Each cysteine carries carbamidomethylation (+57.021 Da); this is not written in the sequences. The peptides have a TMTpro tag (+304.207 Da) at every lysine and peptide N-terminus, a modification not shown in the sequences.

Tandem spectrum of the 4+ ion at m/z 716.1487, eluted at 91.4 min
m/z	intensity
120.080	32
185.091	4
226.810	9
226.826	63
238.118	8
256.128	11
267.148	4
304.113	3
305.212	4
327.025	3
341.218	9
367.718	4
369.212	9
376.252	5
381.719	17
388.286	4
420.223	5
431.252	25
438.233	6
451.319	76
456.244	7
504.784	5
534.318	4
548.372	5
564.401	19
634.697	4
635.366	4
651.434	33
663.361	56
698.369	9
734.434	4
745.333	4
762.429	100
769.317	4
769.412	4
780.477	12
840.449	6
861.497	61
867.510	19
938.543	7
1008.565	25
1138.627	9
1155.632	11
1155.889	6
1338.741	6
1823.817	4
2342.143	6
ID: ATGEVVFFPSAISLEAASESLK
ID confidence: 99%
Not ruled out: n/a
Calculated monoisotopic mass: 2860.5719 Da; Precursor error: -2.2 ppm; Protein's organism: Bdellovibrio bacteriovorus; Order taken from the database: T2-G3, P9-I12, S13-L14, E15-A16
Identified fragments:
  120.080 imm F
  185.091 int. PS
  238.118 int. PSA-18
  256.128 int. PSA
  304.113 int. SES
  305.212 tag ion
  369.212 int. PSAI
  376.252 b1
  451.319 y1
  456.244 int. PSAIS
  534.318 b3
  564.401 y2
  635.366 a4
  651.434 y3
  663.361 b4
  734.434 a5
  762.429 b5
  780.477 y4
  861.497 b6
  867.510 y5
  938.543 y6
  1008.565 b7
  1138.627 y8
  1155.632 b8
  1338.741 y10

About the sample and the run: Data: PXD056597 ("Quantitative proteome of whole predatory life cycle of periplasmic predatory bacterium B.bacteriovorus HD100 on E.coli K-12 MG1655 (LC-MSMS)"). Derived from Bdellovibrio bacteriovorus HD100. The study measures the proteome of the predatory bacterium Bdellovibrio bacteriovorus HD100 across its whole predatory life cycle on Escherichia coli K-12 MG1655 prey, sampling from 15 min to 7 h after mixing, plus attack-phase predator and prey-only controls. Each biological replicate (five in total) was TMTpro 18-plex labelled with a pooled reference, then fractionated at high pH before LC-MS/MS. The sample: strain: HD100 and K-12 MG1655; material: cell pellet; genotype: wild type; medium: Ca/HEPES buffer. Proteolysis was carried out with trypsin. Mass spectrometer used: Orbitrap Fusion Lumos.